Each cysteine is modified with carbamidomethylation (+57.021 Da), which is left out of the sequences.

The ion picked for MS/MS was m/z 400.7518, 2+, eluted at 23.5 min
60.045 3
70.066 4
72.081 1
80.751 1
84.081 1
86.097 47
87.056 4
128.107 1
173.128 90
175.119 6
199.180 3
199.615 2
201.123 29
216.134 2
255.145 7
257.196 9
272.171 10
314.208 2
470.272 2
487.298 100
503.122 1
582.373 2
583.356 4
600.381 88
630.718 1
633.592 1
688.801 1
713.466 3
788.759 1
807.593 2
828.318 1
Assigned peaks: 175.119: y1 | 272.171: y2 | 487.298: y4 | 600.381: y5 | 713.466: y6 | 201.123: b2 | 314.208: b3 | 255.145: y2-NH3 | 470.272: y4-NH3 | 582.373: y5-H2O | 583.356: y5-NH3 | 60.045: a1 | 173.128: a2 | 216.134: SK internal | 70.066: P immonium | 84.081: K-NH3 immonium | 86.097: L/I immonium
Proposed sequence: SLLSKPR
Chance of being right: 0.90
Other possibilities: SILSKPR (prob. 0.10)
Molecular formula: C35H65N11O10
Theoretical neutral mass: 799.4916 Da
Mass error: -3.2 ppm
Explained intensity: 93%

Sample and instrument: The origin of the sample is Schistosoma mansoni. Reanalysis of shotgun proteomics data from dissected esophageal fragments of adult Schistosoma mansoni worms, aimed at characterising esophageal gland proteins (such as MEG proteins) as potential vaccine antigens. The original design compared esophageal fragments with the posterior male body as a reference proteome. Recorded for this sample: material: esophageal fragment of adult worm; time: adult, 45 days after mouse infection. Protein cleavage by trypsin. The data come from Q Exactive HF.